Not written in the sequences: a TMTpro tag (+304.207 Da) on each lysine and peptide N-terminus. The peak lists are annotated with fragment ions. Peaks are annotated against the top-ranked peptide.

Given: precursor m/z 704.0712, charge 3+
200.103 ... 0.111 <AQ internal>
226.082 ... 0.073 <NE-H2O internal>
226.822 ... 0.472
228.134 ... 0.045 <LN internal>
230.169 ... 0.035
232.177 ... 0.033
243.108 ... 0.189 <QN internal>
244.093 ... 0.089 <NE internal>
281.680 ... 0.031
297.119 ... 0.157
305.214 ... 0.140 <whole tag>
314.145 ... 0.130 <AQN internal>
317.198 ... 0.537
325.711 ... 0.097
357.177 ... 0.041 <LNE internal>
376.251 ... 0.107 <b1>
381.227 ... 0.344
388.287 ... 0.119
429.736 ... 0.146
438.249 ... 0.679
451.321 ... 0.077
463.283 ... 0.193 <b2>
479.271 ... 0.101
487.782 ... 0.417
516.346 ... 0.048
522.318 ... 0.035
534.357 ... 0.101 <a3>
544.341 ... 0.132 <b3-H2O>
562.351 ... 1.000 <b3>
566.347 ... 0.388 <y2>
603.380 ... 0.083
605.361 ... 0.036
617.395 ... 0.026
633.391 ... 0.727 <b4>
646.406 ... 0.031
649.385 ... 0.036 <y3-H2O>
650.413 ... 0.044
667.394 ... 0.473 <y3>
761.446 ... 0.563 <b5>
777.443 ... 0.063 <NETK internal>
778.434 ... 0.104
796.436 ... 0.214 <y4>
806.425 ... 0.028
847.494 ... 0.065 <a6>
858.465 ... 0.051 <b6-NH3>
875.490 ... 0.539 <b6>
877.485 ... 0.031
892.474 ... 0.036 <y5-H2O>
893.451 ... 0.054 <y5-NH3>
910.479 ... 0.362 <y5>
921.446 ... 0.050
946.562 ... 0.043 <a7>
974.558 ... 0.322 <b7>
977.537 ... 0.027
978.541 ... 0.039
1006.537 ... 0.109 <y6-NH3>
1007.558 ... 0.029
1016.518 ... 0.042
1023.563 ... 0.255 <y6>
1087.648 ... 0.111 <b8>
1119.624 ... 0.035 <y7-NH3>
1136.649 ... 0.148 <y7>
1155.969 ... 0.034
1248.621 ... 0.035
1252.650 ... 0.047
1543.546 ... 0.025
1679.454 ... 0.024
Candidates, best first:
#1 ASVAQNVILNETKD: 99%
Error: -0.4 ppm; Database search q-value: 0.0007; Protein: Major outer membrane protein (Bd0427, Q6MQN4); Protein's organism: Bdellovibrio bacteriovorus; Residues whose order the peaks leave open: K13-D14

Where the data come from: Peptides were generated by digestion with trypsin. Recorded on Orbitrap Fusion Lumos.